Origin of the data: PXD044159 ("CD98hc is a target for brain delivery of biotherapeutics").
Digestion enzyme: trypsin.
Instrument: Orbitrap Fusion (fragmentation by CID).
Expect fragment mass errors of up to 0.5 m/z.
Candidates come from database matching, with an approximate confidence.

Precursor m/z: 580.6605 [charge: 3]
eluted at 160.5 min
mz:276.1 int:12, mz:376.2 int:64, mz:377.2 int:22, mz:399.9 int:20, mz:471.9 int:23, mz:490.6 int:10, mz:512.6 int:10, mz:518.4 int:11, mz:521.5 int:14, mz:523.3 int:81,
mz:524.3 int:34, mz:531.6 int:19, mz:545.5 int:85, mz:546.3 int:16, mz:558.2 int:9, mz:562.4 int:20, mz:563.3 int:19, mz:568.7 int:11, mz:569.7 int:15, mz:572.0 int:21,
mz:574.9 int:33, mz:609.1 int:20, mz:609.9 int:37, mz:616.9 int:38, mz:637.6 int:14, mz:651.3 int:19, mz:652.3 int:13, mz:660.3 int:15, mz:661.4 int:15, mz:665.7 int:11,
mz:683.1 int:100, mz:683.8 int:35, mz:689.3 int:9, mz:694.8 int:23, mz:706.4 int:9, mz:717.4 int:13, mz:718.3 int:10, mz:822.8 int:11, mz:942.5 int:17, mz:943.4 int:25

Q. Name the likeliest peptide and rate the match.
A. [TMT6plex]-LWMGPQFQFK[TMT6plex] 0.99

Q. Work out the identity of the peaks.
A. 376.2 y1, 523.3 y2, 651.3 y3, 399.9 y4²⁺, 660.3 b3, 717.4 b4, 942.5 b6, 471.9 b6²⁺, 545.5 b7²⁺, 683.1 b9²⁺, 574.9 precursor-H2O³⁺, 377.2 y1 13C, 524.3 y2 13C